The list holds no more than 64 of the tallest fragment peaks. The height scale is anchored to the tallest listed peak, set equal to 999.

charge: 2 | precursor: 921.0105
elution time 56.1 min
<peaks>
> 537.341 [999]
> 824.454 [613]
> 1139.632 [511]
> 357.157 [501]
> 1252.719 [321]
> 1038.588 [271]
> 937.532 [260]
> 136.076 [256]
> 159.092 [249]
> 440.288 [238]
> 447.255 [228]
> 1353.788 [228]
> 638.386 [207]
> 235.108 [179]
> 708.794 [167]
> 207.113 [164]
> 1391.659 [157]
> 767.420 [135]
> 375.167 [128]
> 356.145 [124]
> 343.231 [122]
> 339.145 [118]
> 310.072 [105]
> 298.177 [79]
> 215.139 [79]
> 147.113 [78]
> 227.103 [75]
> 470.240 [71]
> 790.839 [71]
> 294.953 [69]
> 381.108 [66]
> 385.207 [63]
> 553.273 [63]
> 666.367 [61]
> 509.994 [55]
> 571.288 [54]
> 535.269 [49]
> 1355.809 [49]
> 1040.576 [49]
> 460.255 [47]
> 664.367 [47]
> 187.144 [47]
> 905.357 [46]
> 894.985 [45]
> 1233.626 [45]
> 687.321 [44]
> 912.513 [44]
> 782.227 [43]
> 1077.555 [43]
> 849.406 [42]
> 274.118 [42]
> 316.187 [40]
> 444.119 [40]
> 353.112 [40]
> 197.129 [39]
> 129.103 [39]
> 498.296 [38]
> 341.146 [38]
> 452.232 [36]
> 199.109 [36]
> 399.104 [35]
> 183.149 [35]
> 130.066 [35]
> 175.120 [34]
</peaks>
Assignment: WSTLTLTTIGETPPPVK (confident)
Modifications: none | Formula: C85H137N19O26 | Matched intensity: 62% | Backbone bonds with an ion: 13 of 16 | Observed mass: 1840.006 Da | Residues the ladder does not order: W1-S2, L4-T5, P15-V16
Fragment ions:
147.11 y1
343.23 y3
440.29 y4
537.34 y5
638.39 y6
767.42 y7
824.45 y8
937.53 y9
1038.59 y10
1139.63 y11
1252.72 y12
274.12 b2
375.17 b3
129.10 y1-H2O
357.16 b3-H2O
470.24 b4-H2O
571.29 b5-H2O
187.14 internal TL-CO
197.13 internal PV
199.11 internal TP
215.14 internal TL
298.18 internal TLT-H2O
316.19 internal TLT
159.09 Imm-W

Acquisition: The sample was obtained from Homo sapiens. How were the ions fragmented? By HCD.